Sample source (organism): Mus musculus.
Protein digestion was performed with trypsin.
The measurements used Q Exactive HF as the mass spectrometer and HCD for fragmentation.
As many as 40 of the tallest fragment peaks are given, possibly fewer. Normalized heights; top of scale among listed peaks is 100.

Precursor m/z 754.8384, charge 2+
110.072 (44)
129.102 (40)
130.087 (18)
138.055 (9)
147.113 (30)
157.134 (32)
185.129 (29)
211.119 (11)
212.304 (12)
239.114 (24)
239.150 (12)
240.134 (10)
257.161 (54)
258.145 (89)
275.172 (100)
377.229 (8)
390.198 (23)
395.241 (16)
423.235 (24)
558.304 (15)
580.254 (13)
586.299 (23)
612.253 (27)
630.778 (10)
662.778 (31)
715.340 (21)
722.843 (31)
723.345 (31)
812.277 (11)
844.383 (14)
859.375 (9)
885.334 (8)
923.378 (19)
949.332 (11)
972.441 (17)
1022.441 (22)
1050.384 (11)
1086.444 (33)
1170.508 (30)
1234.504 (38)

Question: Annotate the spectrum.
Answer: y1 +K (147.11) | y2 +Q (275.17) | y3 +N(deam) (390.20) | y7 (923.38) | y8 +Y (1086.44) | y9++ +H (612.25) | y10++ +T (662.78) | b2 +AI (185.13) | b4 +TH (423.24) | b5 +Y (586.30) | b6 +E (715.34) | b7 +E (844.38) | b8 +Q (972.44) | b10 +M(ox)N(deam) (1234.50) | y1-H2O (129.10) | y1-NH3 (130.09) | y2-H2O (257.16) | y2-NH3 (258.15) | y7-CH4SO (859.38) | y8-CH4SO (1022.44) | y9-CH4SO++ (580.25) | y10-CH4SO++ (630.78) | b10-CH4SO (1170.51) | a2 (157.13) | a4 (395.24) | a5 (558.30) | precursor-CH4SO++ (722.84) | int. TH-CO (211.12) | int. TH (239.11) | imm H (110.07) | precursor-CH4SO++ M+1 (723.35)

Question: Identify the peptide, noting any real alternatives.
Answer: AITHYEEQM(ox)N(deam)QK
Confidence: 99%
Other possibilities: none

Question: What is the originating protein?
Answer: Guanylate-binding protein 2 (Gbp2, Q9Z0E6), residues 329 to 340.

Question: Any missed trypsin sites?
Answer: There are none.

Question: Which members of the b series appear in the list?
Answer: b2, b4, b5, b6, b7, b8 and b10.

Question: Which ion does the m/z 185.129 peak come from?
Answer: The m/z 185.129 peak is b2, meaning the first 2 residues (AI), charge 1+.